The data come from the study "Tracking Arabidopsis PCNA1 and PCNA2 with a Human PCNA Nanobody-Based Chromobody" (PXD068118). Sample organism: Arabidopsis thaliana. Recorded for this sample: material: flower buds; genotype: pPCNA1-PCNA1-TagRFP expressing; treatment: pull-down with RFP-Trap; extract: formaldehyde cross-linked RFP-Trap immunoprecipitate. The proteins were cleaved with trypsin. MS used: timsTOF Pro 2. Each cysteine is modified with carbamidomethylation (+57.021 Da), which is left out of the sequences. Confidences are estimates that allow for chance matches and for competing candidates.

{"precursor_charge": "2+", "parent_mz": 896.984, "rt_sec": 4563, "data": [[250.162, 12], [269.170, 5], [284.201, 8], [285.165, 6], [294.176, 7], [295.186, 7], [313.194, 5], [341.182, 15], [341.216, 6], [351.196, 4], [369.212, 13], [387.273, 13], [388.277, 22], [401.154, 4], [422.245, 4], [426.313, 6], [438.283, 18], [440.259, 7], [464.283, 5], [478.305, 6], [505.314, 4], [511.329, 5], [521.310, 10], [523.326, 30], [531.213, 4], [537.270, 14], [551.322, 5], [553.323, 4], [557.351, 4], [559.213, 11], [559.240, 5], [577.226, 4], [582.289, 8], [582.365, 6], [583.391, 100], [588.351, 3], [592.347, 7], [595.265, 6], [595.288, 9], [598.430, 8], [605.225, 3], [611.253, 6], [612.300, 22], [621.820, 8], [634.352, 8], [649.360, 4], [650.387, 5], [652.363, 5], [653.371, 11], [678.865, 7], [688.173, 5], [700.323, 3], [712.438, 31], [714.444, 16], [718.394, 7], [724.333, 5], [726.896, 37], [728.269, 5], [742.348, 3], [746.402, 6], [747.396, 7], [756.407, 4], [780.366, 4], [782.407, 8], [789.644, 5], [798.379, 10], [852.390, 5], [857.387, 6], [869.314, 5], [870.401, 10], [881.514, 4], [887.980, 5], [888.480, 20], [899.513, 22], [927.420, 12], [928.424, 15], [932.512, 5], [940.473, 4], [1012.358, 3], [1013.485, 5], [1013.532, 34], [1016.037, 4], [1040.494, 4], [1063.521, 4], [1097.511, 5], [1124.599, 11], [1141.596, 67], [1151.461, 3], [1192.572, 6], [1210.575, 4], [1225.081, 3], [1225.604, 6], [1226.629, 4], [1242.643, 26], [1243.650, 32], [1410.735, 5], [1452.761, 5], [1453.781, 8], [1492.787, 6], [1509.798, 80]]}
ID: [Acetyl]-AGIGPITQDWEPVVIR
Match probability: 99%
Bonds covered: 8 of 15
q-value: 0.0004
Fragment matches:
| m/z | ion |
|---|---|
| 387.273 | y3 |
| 583.391 | y5 |
| 712.438 | y6 |
| 1013.532 | y8 |
| 1141.596 | y9 |
| 1242.643 | y10 |
| 621.820 | y10++ |
| 1452.761 | y12 |
| 726.896 | y12++ |
| 1509.798 | y13 |
| 341.182 | b4 |
| 551.322 | b6 |
| 652.363 | b7 |
| 1210.575 | b11 |
| 1225.604 | y10-NH3 |
| 718.394 | y12-NH3++ |
| 1492.787 | y13-NH3 |
| 746.402 | y13-H2O++ |
| 634.352 | b7-H2O |
| 1063.521 | b10-H2O |
| 1192.572 | b11-H2O |
| 523.326 | a6 |
| 887.980 | parent-H2O++ |
| 888.480 | parent-NH3++ |
| 369.212 | internal GPIT |
| 559.213 | internal QDWE |
| 1243.650 | y10 isotope |